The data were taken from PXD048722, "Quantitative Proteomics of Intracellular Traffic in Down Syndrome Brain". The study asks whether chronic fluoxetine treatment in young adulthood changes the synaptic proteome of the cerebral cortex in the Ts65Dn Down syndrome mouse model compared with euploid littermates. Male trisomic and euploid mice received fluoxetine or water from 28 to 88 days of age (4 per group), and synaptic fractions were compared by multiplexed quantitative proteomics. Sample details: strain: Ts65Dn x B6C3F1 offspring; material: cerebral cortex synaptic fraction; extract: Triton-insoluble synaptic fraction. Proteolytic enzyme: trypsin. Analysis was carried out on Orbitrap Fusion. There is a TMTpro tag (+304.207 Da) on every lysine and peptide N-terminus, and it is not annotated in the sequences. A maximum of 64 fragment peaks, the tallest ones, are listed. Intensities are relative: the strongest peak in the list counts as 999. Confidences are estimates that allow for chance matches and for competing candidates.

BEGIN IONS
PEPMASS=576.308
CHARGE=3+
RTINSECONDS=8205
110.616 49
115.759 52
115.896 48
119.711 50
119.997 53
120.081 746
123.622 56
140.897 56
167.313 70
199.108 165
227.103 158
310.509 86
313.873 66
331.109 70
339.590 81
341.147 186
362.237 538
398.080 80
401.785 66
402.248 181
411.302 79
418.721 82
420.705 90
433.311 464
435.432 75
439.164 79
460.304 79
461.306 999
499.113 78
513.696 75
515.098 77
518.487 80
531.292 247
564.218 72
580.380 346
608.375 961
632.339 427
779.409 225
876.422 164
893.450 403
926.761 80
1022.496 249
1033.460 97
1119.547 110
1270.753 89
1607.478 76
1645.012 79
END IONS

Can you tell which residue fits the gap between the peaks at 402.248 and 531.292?
Subtraction gives 129.044, which matches the residue mass of glutamate (E) (129.043).

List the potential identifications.
GVFPENFTERVQ
Estimated confidence: 99%

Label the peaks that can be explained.
120.081 -> Imm-F | 199.108 -> int. PE-CO | 227.103 -> int. PE | 341.147 -> int. PEN | 362.237 -> b1 | 402.248 -> y3 | 433.311 -> a2 | 461.306 -> b2 | 531.292 -> y4 | 580.380 -> a3 | 608.375 -> b3 | 632.339 -> y5 | 779.409 -> y6 | 876.422 -> y7-NH3 | 893.450 -> y7 | 1022.496 -> y8 | 1119.547 -> y9